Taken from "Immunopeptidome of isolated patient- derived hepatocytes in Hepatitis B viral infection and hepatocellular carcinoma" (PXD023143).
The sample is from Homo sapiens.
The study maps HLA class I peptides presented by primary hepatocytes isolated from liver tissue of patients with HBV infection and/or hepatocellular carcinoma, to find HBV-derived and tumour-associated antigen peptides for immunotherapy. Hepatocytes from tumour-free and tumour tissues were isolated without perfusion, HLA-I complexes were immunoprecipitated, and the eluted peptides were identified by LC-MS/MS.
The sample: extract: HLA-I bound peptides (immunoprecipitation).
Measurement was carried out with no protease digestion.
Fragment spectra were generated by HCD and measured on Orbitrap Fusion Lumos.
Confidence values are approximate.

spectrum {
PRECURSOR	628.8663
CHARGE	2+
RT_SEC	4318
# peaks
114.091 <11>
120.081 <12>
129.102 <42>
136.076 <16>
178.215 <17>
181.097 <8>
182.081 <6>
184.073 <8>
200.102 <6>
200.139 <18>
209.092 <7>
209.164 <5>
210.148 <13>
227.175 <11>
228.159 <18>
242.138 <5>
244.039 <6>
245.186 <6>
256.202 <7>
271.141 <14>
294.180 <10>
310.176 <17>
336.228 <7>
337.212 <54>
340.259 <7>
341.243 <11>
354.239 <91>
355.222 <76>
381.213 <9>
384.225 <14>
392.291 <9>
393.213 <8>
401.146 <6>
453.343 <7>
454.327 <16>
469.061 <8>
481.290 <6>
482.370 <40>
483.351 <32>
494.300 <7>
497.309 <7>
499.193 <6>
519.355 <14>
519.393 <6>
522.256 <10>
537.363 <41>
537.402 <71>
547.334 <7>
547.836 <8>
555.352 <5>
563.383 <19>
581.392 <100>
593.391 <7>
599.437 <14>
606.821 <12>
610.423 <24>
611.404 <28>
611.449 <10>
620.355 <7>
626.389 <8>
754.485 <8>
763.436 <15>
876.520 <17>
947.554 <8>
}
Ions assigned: y1 +Y (182.081), y2 +K (310.176), y3 +A (381.213), y4 +I (494.300), b2 +(-17.03)-QP (209.092), b4 +IA (393.213), b5 +E (522.256), b7 +KI (763.436), b8 +I (876.520), b9 +A (947.554), a2 (181.097), a3 (294.180), parent-NH3^2 (620.355), Y immonium (136.076)
Candidate peptides:
* (-17.03)-QPIAEKIIAKY (confidence 90%)
PTMs: cyclisation to pyroglutamate on the N-terminus
Error: +0.3 ppm
Bonds covered: 7 of 10
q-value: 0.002
Protein's organism: Homo sapiens